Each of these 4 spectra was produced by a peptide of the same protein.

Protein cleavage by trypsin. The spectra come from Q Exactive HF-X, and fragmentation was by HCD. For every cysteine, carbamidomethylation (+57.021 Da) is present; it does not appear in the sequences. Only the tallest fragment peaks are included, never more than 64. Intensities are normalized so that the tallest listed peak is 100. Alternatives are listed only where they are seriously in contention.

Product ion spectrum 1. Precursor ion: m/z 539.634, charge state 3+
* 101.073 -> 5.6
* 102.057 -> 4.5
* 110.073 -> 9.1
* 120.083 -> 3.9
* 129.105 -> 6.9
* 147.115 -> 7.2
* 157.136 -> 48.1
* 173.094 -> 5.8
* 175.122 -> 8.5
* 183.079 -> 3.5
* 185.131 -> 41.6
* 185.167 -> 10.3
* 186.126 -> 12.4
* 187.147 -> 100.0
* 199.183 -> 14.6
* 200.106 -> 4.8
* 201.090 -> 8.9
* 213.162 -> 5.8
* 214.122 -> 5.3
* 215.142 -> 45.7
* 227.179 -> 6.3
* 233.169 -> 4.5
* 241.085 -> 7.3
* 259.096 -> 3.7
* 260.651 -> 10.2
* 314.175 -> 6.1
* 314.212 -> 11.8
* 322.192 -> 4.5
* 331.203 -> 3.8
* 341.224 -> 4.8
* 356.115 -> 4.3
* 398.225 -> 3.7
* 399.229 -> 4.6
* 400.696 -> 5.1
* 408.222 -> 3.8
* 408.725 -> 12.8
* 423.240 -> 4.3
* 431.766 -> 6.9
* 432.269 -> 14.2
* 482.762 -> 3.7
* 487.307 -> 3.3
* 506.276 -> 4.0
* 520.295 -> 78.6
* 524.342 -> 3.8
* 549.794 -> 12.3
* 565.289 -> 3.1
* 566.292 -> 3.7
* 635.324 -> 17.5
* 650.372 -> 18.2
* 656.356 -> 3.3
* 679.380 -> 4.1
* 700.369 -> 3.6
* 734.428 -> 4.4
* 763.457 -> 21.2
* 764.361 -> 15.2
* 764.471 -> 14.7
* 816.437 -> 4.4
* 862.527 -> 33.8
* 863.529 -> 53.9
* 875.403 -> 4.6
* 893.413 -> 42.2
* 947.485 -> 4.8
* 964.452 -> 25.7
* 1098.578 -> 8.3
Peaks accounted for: 101.073 -> a1, 102.057 -> immonium E, 120.083 -> immonium F, 175.122 -> y1, 183.079 -> b2-NH3, 200.106 -> b2, 260.651 -> y4++, 314.175 -> int(LAE), 322.192 -> y2, 423.240 -> y3, 520.295 -> y4, 635.324 -> y5, 764.361 -> y6, 875.403 -> y7-H2O, 893.413 -> y7, 964.452 -> y8
Possible sequences:
1. QALVKLAEEDPTFR - 99%

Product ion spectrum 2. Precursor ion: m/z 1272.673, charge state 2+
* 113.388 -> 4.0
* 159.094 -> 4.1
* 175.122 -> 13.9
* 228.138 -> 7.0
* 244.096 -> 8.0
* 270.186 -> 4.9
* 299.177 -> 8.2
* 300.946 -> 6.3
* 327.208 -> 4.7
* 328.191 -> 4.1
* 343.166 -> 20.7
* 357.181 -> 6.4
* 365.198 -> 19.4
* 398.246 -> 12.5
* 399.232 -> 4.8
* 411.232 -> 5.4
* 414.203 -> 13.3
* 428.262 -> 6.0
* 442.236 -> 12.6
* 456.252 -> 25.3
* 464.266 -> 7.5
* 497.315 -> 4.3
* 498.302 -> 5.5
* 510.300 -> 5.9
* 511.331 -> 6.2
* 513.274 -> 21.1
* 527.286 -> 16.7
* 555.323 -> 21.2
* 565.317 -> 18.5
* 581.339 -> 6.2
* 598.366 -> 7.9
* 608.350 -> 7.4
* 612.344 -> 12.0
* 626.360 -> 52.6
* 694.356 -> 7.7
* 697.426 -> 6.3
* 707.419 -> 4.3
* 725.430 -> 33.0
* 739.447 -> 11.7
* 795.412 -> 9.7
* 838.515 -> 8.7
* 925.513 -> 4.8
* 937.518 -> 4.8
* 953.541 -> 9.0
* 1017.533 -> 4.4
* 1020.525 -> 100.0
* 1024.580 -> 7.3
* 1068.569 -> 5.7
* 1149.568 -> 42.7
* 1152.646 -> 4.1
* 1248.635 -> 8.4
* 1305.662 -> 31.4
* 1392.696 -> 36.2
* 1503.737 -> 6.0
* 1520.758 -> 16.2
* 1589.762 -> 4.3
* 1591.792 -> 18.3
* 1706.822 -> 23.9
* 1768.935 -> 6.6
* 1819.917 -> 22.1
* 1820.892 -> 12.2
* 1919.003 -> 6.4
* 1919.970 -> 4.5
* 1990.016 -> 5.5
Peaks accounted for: 159.094 -> immonium W, 175.122 -> y1, 228.138 -> int(GAV), 244.096 -> int(DGA), 270.186 -> int(VAV), 299.177 -> int(GAVA), 328.191 -> b3, 343.166 -> int(DGAV), 357.181 -> int(LDGA), 365.198 -> y2, 399.232 -> int(AVLD), 456.252 -> b5, 464.266 -> y3, 555.323 -> b6, 565.317 -> y4, 598.366 -> a7, 608.350 -> b7-H2O, 626.360 -> b7, 694.356 -> y5, 707.419 -> b8-H2O, 725.430 -> b8, 795.412 -> y6, 838.515 -> b9, 953.541 -> b10, 1020.525 -> y8, 1024.580 -> b11, 1149.568 -> y9, 1152.646 -> b12, 1248.635 -> y10, 1305.662 -> y11, 1392.696 -> y12, 1503.737 -> y13-NH3, 1520.758 -> y13, 1591.792 -> y14, 1706.822 -> y15, 1819.917 -> y16, 1990.016 -> y18
Possible sequences:
1. VLDGAVAVLDAQSGVEPQTETVW(kyn)R - 90%

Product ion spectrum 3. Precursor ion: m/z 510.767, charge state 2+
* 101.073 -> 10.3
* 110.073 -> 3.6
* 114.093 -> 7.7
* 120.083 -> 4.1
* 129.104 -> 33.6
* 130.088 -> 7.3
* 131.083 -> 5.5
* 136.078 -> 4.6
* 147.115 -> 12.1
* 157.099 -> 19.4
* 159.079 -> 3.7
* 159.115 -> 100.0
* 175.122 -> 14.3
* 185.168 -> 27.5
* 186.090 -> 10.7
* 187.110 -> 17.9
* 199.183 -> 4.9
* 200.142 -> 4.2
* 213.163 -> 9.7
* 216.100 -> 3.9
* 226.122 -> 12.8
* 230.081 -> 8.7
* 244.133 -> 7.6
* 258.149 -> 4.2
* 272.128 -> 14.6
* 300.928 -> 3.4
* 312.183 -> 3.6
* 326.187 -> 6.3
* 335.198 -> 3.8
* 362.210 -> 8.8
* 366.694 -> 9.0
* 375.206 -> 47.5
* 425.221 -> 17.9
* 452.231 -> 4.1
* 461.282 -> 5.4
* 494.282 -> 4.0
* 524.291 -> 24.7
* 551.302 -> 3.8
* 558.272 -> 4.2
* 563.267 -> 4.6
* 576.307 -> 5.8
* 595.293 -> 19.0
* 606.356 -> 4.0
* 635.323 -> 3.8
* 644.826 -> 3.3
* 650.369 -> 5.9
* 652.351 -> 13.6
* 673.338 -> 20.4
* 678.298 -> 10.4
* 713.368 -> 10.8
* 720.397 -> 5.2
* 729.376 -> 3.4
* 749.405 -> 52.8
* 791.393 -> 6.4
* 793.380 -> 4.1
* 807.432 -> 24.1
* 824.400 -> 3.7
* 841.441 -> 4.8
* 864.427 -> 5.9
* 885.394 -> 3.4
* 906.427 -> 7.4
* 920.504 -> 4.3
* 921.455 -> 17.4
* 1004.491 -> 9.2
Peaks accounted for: 101.073 -> immonium Q, 129.104 -> a2, 136.078 -> immonium Y, 157.099 -> b2, 175.122 -> y1, 244.133 -> a3, 272.128 -> b3, 366.694 -> y6-NH3++, 375.206 -> y6++, 425.221 -> y3, 452.231 -> y8-H2O++, 524.291 -> y4, 635.323 -> y5-NH3, 652.351 -> y5, 749.405 -> y6, 864.427 -> y7, 921.455 -> y8
Possible sequences:
1. VGDPQVSYR - 99%

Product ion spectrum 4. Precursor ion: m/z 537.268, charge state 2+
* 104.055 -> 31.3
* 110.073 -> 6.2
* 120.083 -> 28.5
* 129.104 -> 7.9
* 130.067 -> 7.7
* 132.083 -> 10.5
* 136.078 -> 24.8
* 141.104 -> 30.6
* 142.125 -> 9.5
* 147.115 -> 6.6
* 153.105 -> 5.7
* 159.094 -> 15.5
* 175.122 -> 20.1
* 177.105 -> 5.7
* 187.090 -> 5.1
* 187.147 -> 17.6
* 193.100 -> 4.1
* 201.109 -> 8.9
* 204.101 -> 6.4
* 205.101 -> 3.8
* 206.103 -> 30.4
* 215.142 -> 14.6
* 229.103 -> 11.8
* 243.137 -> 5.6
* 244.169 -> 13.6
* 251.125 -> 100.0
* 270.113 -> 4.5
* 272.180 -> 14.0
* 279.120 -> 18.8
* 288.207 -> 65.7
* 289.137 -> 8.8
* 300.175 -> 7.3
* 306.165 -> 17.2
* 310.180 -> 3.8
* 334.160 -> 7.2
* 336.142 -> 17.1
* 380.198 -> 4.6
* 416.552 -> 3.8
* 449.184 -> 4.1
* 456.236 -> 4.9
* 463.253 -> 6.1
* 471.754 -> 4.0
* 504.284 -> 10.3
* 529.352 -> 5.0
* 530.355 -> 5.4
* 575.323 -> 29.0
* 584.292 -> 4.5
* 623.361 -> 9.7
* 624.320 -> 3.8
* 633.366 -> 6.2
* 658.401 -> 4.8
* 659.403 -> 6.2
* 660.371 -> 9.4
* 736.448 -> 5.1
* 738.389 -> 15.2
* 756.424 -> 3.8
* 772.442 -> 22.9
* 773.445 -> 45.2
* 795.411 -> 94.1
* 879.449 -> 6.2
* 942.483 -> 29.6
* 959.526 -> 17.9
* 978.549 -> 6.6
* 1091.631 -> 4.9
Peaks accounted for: 104.055 -> immonium M, 120.083 -> immonium F, 136.078 -> immonium Y, 175.122 -> y1, 177.105 -> int(FG-CO), 205.101 -> int(FG), 251.125 -> a2, 279.120 -> b2, 288.207 -> y2, 336.142 -> b3, 504.284 -> y4, 575.323 -> y5, 738.389 -> y6, 795.411 -> y7, 942.483 -> y8
Possible sequences:
1. MFGYATDLR - 99%

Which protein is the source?
Elongation factor G (fusA, A0A1D2JVD7, Brochothrix thermosphacta).

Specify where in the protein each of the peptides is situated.
VLDGAVAVLDAQSGVEPQTETVWR (98-121), QALVKLAEEDPTFR (423-436), VGDPQVSYR (473-481), MFGYATDLR (649-657).

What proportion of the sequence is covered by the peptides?
Of the 691 residues in the protein, the peptides cover 56, or 8%.